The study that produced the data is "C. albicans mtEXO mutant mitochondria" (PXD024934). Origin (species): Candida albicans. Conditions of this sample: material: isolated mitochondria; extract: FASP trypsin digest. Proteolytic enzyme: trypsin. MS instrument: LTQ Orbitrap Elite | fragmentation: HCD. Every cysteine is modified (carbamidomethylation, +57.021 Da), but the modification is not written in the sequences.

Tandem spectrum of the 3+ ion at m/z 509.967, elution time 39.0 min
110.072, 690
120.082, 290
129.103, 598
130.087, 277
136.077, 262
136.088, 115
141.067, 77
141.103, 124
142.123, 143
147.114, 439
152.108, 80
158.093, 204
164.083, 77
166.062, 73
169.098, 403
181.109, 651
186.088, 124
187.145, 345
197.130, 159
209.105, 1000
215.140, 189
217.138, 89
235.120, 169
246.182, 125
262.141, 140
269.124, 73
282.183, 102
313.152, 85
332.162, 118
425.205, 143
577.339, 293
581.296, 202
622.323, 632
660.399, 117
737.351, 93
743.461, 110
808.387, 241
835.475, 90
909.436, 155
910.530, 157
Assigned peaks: 110.07 H immonium | 129.10 y1-H2O | 130.09 y1-NH3 | 136.08 Y immonium | 141.10 internal-AP-CO | 147.11 y1 | 169.10 internal-AP | 181.11 a2 | 197.13 internal-VP | 209.11 b2 | 235.12 internal-PH | 246.18 y2 | 282.18 internal-PAI | 332.16 internal-PAY | 577.34 y5 | 660.40 y12^2
Possible peptides:
* HAPAIKPHVPAYVK (high, 90%)
Mods: none | Chemical formula: C73H114N20O16 | Intensity explained: 58% | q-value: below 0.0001 | Protein's organism: Candida albicans | Stretches of unproven order: H1-A2, P3-V9, P10-Y12